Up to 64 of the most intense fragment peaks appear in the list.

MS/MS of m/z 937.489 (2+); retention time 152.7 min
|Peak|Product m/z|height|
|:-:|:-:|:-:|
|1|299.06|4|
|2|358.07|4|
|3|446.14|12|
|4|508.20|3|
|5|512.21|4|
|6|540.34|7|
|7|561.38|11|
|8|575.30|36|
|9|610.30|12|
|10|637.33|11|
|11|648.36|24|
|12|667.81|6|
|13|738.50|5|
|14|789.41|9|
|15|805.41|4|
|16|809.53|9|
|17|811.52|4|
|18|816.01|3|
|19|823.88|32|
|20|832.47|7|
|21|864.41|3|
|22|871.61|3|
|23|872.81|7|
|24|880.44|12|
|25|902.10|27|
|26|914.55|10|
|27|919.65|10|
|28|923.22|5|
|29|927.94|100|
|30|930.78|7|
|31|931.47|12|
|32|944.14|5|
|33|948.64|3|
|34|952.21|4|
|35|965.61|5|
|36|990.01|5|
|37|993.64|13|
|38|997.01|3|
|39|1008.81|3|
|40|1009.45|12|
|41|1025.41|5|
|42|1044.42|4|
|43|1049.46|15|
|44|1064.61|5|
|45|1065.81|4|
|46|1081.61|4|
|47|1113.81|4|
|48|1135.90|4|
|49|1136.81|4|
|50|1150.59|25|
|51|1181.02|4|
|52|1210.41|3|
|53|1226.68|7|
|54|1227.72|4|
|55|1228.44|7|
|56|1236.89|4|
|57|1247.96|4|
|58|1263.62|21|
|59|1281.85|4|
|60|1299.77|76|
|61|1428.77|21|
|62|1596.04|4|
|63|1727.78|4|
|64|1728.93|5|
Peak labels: y5 561.38, y6 +S 648.36, y8 +AL 832.47, y12 1299.77, y15++ +AFE 823.88, b3 +INA 299.06, b5 +FE 575.30, b8 +PEI 914.55, b11 +QAL 1226.68, b16 1727.78, y12-H2O 1281.85, b4 or y4 446.14, y13 or b13 1428.77, b11 M+1 1227.72, b16 M+1 1728.93
Putative IDs:
1. INAFEPEIQALSDDALK - almost certain, 99%
Modifications: none | Theoretical neutral mass: 1872.9469 Da | Share of listed intensity explained: 37% | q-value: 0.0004 | Protein's organism: Desulfococcus multivorans | Measured neutral mass: 1872.963 Da

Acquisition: The sample under study is from Desulfococcus multivorans DSM 2059. Conditions of this sample: strain: 1be1 (DSM 2059); material: cells; extract: whole-cell lysate, tryptic digest (soluble proteins, shotgun). Proteins were proteolysed with trypsin. Acquisition instrument: Bruker Daltonics amaZon series. Low-resolution MS/MS; allow 0.5 m/z on fragment masses.